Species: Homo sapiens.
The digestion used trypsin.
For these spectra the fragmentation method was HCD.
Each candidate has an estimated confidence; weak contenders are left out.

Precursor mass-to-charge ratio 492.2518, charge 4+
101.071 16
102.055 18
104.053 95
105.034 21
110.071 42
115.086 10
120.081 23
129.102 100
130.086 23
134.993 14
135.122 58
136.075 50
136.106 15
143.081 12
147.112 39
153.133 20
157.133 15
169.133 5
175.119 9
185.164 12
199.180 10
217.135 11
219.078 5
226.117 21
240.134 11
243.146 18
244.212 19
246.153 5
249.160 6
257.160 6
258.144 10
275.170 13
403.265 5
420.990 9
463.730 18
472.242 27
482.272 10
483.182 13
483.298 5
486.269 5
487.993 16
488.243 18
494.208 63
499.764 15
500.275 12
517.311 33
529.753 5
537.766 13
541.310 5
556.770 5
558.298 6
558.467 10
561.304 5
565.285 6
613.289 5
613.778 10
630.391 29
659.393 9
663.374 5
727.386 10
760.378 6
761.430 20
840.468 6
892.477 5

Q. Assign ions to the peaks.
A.
147.112 y1+ +K
275.170 y2+ +Q
403.265 y3+ +K
517.311 y4+ +N
630.391 y5+ +I
761.430 y6+ +M
892.477 y7+ +M
613.289 y10++ +SDM
243.146 b2+ +KN
500.275 b4+ +KE
472.242 b8++
537.766 b9++ +M
129.102 y1-H2O+
130.086 y1-NH3+
257.160 y2-H2O+
258.144 y2-NH3+
226.117 b2-NH3+
482.272 b4-H2O+
463.730 b8-NH3++
487.993 p-NH3++++
101.071 Q immonium
102.055 E immonium
104.053 M immonium
488.243 p-NH3++++ 13C

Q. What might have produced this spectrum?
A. KNKEQLSDMMMINKQK [secure, 99%]